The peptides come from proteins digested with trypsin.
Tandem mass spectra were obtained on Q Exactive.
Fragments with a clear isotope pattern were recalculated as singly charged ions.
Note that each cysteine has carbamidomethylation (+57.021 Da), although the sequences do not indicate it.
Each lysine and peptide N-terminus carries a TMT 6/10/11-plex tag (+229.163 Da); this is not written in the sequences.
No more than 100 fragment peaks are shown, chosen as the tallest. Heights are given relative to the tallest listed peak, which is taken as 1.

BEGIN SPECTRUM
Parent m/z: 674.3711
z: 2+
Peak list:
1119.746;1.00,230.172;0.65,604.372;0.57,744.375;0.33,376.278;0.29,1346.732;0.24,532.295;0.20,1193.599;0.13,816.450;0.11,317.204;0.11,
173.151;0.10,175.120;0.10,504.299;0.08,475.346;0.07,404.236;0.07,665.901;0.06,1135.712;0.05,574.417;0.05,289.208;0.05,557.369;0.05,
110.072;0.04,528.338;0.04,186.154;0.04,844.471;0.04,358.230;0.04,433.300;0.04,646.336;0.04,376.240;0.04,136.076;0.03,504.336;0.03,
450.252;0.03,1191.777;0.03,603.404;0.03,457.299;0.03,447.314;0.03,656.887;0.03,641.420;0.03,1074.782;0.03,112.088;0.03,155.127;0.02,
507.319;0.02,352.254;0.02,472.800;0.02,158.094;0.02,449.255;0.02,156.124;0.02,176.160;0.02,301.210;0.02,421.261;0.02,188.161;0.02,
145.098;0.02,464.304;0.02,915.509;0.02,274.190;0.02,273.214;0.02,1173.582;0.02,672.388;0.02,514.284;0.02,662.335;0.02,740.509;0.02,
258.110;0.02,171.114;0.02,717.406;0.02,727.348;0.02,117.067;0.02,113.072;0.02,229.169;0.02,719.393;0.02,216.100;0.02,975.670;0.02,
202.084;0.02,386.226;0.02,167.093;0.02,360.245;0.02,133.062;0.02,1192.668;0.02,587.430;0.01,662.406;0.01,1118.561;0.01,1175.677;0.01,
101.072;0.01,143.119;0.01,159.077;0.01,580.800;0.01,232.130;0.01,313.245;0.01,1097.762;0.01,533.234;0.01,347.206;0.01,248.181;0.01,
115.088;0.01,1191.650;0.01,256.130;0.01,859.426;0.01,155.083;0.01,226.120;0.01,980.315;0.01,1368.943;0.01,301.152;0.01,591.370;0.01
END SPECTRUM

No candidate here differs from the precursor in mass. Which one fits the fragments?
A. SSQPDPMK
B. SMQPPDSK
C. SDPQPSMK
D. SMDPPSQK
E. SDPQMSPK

Answer: A, SSQPDPMK. Matched b and y ions stand at 9 for A, 2 for B, 3 for C, 4 for D and 2 for E.

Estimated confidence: 99%
Assignments:
376.278  y1
507.319  y2
604.372  y3
719.393  y4
816.450  y5
317.204  b1
404.236  b2
532.295  b3
744.375  b5
386.226  b2-H2O
514.284  b3-H2O
727.348  b5-NH3
289.208  a1
376.240  a2
504.299  a3
101.072  imm. Q
230.172  tag ion